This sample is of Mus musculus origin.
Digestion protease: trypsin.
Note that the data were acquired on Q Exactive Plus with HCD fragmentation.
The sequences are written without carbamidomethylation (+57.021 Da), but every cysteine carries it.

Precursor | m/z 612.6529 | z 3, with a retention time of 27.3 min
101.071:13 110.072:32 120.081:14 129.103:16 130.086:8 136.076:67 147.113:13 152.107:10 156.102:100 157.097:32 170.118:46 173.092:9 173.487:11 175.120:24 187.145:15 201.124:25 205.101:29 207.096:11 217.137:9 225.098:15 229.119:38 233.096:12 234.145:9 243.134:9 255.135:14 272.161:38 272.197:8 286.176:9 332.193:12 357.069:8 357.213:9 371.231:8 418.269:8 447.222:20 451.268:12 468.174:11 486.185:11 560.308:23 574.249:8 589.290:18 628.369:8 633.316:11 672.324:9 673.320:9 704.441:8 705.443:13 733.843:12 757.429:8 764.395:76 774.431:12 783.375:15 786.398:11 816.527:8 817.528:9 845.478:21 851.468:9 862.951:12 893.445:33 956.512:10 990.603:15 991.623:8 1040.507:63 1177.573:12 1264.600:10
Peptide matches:
  VELEQTYQAK[+86.0368]LDNAK, probability 0.90
Chemical formula: C80H130N20O29
Calculated mass: 1834.9313 Da
Error: +3.1 ppm
Intensity explained: 23%
Cleavages seen: 7 of 14
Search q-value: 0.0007
From protein: Lamin-B2 (Lmnb2, P21619)
Protein positions: 254-268
Taxon: Mus musculus
Observed mass: 1834.937 Da
Order taken from the database: V1-E2, L3-Q8, N13-A14
Ion assignments:
101.071 → immonium Q
129.103 → y(1)-H2O
130.086 → y(1)-NH3
136.076 → immonium Y
147.113 → y(1)
201.124 → a(2)
229.119 → b(2)
332.193 → y(3)
447.222 → y(4)
560.308 → y(5)
774.431 → y(6)
845.478 → y(7)
956.512 → y(8)-NH3